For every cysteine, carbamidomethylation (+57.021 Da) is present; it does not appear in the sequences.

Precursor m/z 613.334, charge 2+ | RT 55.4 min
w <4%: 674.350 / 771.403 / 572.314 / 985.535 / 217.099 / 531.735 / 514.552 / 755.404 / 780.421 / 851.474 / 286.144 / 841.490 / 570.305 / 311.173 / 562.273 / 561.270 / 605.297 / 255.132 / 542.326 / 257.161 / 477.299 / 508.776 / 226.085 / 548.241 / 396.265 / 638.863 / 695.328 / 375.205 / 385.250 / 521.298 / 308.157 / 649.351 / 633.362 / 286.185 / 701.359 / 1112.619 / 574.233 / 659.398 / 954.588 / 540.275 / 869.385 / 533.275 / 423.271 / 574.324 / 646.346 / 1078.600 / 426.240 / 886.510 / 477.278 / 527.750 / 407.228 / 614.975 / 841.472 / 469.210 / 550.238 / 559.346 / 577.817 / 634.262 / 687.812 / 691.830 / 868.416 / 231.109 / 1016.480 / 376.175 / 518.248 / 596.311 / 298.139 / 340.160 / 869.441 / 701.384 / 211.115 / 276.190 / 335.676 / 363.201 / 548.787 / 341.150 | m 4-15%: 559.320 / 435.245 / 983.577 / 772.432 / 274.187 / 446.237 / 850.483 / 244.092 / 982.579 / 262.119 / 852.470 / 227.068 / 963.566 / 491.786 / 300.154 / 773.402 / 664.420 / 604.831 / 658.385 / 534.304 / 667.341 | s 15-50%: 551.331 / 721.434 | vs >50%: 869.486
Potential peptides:
- FDLEGIPPAPR(+14.02): 85%
Modified residues: methylation on R11 | Molecular formula: C57H88N14O16 | Share of listed intensity explained: 23% | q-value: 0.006 | Measured neutral mass: 1224.653 Da | Residues whose order the peaks leave open: P10-R11
Assignments:
286.185	y2
551.331	y5
664.420	y6
721.434	y7
850.483	y8
963.566	y9
1078.600	y10
869.441	b8
534.304	y5-NH3
604.831	precursor-NH3²⁺
300.154	int. LEG
363.201	int. PPAP

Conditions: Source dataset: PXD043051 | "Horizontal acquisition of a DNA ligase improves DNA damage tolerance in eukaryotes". Organism of origin: Adineta vaga. Recorded for this sample: material: whole animal soluble protein extract. Peptides were generated by digestion with trypsin. Data were collected on timsTOF Pro.